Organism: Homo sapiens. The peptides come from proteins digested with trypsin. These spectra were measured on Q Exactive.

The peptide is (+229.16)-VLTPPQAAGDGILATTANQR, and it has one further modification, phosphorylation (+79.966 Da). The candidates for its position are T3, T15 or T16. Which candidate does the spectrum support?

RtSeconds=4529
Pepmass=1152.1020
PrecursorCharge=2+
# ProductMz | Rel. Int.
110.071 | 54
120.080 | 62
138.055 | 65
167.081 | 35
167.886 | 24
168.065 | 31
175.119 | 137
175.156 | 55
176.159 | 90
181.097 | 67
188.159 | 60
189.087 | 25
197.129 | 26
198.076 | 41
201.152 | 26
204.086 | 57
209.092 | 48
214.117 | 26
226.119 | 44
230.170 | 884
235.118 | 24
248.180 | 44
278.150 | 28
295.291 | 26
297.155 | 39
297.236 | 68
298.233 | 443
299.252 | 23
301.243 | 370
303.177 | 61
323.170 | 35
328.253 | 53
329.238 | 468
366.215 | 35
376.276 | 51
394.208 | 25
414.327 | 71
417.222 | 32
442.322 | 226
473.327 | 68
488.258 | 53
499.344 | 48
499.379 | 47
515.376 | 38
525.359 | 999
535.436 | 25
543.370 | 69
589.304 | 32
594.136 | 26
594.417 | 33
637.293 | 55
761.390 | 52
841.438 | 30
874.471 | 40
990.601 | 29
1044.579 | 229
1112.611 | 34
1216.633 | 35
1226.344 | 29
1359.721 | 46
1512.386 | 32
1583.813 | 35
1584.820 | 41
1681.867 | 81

T3 is the modified position, so the peptide reads (+229.16)-VLT(+79.97)PPQAAGDGILATTANQR. T3, not T15, is consistent with y7 at 761.390, y8 at 874.471 and y10 at 1044.579. The fragment evidence, y7 at 761.390, y8 at 874.471 and y10 at 1044.579, agrees with T3 but not with T16.

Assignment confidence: very strong, 99%
Explained peaks:
175.119	y1
226.119	PQ internal
230.170	whole tag
297.155	PQA internal
301.243	a1
303.177	y2
323.170	PPQ internal
329.238	b1
394.208	PPQA internal
414.327	a2
417.222	y3
442.322	b2
488.258	y4
525.359	b3-H3PO4
589.304	y5
761.390	y7
874.471	y8
1044.579	y10
1216.633	y12
1583.813	y16
1584.820	y16 isotope